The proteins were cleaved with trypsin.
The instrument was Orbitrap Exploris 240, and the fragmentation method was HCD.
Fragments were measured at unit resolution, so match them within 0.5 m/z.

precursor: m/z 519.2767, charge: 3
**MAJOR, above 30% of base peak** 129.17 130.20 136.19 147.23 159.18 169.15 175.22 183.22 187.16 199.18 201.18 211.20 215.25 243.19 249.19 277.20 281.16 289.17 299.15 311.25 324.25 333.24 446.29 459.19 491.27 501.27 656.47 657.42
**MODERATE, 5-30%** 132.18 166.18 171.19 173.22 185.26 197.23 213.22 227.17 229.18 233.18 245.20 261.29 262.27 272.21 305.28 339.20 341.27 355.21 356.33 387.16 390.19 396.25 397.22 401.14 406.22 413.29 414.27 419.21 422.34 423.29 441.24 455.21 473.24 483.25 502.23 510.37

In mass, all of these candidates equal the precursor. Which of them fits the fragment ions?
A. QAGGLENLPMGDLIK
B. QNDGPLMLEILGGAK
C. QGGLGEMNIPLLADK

Candidate C: QGGLGEMNIPLLADK.

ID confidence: 99%
Peak labels: 656.47 [y6+], 215.25 [a3+], 446.29 [y4+], 147.23 [y1+], 129.17 [y1-H2O+], 243.19 [b3+], 333.24 [y3+], 396.25 [b5-NH3+], 262.27 [y2+], 413.29 [b5+], 339.20 [b4-NH3+], 356.33 [b4+], 245.20 [y2-NH3+]